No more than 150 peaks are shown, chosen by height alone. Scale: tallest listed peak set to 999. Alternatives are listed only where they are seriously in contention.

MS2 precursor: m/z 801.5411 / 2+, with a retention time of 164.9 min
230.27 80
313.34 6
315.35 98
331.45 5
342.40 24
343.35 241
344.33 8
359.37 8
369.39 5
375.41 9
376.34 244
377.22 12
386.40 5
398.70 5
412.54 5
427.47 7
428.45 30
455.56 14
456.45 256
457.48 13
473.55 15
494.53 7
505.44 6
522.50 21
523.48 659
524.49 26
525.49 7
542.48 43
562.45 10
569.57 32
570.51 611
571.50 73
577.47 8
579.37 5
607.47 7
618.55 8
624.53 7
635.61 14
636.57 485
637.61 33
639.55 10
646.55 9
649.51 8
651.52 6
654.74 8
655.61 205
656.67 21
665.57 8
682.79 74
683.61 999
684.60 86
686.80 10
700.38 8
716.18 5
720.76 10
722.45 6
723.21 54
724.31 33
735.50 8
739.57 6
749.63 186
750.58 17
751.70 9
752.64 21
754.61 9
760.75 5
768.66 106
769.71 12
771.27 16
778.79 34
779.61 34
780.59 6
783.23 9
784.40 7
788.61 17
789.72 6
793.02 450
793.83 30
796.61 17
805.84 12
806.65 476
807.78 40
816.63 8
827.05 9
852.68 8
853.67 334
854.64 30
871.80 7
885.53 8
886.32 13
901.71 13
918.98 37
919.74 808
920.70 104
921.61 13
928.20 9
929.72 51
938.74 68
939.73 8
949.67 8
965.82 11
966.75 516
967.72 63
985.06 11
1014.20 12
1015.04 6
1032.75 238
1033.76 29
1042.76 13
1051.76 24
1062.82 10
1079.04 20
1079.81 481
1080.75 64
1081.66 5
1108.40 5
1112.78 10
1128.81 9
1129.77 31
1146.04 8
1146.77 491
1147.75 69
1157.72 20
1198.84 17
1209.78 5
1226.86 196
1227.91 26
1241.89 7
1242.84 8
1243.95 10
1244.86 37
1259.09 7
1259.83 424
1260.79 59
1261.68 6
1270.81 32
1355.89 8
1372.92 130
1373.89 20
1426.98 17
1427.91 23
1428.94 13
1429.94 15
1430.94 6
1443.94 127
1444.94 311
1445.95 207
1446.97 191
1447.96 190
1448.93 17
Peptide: [TMT6plex]-LLNILGLIFK[TMT6plex]
How sure: 99%
Modified residues: a TMT 6/10/11-plex tag on the N-terminus and a TMT 6/10/11-plex tag on K10
Chemical formula: C73[13C]8H138N14[15N]2O16
Bond coverage: 9 of 9
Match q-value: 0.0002
From protein: Condensin complex subunit 1 (NCAPD2, Q15021)
Precursor neutral mass: 1601.068 Da
Peak labels: a1 315.35, b1 343.35, y1 376.34, y1 M+1 377.22, a2 428.45, b2 456.45, b2 M+1 457.48, y2 523.48, y2 M+1 524.49, a3 542.48, b3 570.51, b3 M+1 571.50, y3 636.57, y3 M+1 637.61, a4 655.61, b4 683.61, b4 M+1 684.60, y4 749.63, y4 M+1 750.58, a5 768.66, b5-NH3 779.61, b5-NH3 M+1 780.59, parent-H2O^2 793.02, y5 806.65, y5 M+1 807.78, b6 853.67, b6 M+1 854.64, y6 919.74, y6 M+1 920.70, a7 938.74, b7 966.75, b7 M+1 967.72, y7 1032.75, y7 M+1 1033.76, a8 1051.76, b8 1079.81, b8 M+1 1080.75, y8-NH3 1129.77, y8 1146.77, y8 M+1 1147.75, b9 1226.86, b9 M+1 1227.91, y9 1259.83, y9 M+1 1260.79

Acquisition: Organism of origin: Homo sapiens. Cleavage enzyme: trypsin. Measured on Orbitrap Fusion Lumos (CID). Expect fragment mass errors of up to 0.5 m/z.